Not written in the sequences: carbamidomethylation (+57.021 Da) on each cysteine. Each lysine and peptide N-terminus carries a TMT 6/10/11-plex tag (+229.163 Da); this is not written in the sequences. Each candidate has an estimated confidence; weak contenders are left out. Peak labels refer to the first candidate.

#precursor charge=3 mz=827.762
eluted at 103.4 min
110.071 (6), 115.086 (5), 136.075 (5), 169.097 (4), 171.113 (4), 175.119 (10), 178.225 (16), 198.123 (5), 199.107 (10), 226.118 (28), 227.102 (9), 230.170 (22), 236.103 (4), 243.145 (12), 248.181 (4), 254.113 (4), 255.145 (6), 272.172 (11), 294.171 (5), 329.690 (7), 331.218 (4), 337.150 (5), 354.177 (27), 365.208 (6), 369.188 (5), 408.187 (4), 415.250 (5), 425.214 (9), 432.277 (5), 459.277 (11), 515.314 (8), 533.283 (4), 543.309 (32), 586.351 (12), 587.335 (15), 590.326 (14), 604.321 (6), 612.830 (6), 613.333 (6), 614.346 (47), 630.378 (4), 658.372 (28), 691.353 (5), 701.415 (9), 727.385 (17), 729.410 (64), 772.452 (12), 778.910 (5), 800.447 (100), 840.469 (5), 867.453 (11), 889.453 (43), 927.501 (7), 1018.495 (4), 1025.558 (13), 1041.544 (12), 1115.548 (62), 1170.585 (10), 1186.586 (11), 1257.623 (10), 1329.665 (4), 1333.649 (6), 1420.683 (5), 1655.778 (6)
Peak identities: b6 800.447; b5 729.410; y10 1115.548; y8 889.453; internal-PQ 226.118; b4 658.372; internal-PQQ 354.177; cleaved tag 230.170; b3 587.335; b8 1025.558; a6 772.452; y2 272.172; y11 1186.586; b2 459.277; internal-PT 199.107; y12 1257.623; y1 175.119; internal-PE 227.102; internal-APQQ 425.214; a5 701.415; y2-NH3 255.145; y5 604.321; y3-NH3 369.188; internal-PQ-CO 198.123; y6 691.353; a4 630.378; y4 533.283; internal-PT-CO 171.113; b1 331.218; internal-AP 169.097; y9 1018.495
Possible sequences: {"TQQAAAPQQAAAPEPTSAFNPR": "99%"}
Calculated mass: 2480.2611 Da
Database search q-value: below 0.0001
Organism: Mus musculus
Order taken from the database: P7-Q8, Q9-A10, P15-T16, F19-N20

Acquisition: In terms of species, the sample is from Mus musculus. Conditions of this sample: strain: mouse embryonic fibroblasts; material: cells; medium: 25 mM glucose medium; extract: Fe-NTA phosphopeptide enrichment; mixed genotypes: IRE1 knockout and IRE1 knockout with IRE1-HA re-expression. Digestion enzyme: trypsin. Spectra were recorded on Orbitrap Fusion Lumos using HCD fragmentation.